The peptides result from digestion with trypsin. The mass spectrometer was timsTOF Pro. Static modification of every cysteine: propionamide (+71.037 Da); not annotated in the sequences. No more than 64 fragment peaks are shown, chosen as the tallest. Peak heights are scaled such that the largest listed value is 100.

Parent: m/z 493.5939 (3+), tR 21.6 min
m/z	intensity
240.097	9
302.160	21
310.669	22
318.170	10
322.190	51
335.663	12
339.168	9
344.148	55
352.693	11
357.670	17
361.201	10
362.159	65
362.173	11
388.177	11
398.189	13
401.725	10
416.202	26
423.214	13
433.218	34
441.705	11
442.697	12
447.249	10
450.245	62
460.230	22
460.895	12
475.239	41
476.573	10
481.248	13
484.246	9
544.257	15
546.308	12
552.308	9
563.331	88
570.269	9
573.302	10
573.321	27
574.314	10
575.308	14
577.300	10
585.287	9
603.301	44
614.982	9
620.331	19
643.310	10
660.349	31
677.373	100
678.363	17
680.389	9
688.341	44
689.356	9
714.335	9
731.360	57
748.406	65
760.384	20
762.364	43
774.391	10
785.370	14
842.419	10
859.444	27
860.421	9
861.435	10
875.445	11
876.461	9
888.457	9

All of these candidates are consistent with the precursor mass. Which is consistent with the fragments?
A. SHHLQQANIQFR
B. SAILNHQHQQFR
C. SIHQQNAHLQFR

A: SHHLQQANIQFR. Ion matches (b and y): 10 for A, 2 for B and 3 for C.

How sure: firm, 99%
What each peak is: y2 322.190; b3-H2O 344.148; b6-NH3++ 357.670; b3 362.159; y3-NH3 433.218; a4 447.249; y3 450.245; b4 475.239; y4-NH3 546.308; y4 563.331; a5 575.308; b5-H2O 585.287; b5 603.301; y5-NH3 660.349; y5 677.373; b6-NH3 714.335; b6 731.360; y6 748.406; b7-NH3 785.370; y7-NH3 859.444; y7 876.461